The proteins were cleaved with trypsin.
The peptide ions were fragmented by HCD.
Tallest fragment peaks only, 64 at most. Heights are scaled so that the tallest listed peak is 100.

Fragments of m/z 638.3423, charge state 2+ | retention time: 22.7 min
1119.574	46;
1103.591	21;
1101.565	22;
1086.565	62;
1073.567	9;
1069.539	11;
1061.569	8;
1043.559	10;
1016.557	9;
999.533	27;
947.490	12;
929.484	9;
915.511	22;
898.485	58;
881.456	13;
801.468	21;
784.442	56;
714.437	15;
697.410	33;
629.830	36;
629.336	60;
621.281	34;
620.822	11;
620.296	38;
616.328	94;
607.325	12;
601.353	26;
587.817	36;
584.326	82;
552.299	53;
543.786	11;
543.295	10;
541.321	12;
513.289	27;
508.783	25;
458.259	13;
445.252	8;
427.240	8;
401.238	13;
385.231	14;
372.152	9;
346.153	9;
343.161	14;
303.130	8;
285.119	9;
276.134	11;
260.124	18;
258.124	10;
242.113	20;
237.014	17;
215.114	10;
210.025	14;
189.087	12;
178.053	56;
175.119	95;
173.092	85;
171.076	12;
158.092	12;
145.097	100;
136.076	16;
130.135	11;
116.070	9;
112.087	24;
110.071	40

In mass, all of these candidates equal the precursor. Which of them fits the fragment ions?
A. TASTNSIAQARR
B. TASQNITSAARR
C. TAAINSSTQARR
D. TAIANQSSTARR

A

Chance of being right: 99%
Labelled peaks:
ion	m/z
a2	145.097
y1	175.119
b2	173.092
y5-NH3	584.326
y10-NH3	1086.565
prec-H2O^2	629.336
y8-NH3	898.485
y7-NH3	784.442
y10^2	552.299
y11^2	587.817
prec-NH3^2	629.830
y6-NH3	697.410
y9-NH3	999.533
y4-NH3	513.289
y5	601.353
y9^2	508.783
imm(R-NH3)	112.087
b11	1101.565
y8	915.511
y10	1103.591
y7	801.468
b3-H2O	242.113
b3	260.124
y6	714.437
b4-H2O	343.161
y3-NH3	385.231
y7^2	401.238
y8^2	458.259
int(ST-H2O)	171.076
int(ST)	189.087
y1-NH3	158.092
y10-NH3^2	543.786
y10-H2O^2	543.295
y9	1016.557
int(STN-H2O)	285.119
a11	1073.567
int(STN)	303.130
int(AQAR)	427.240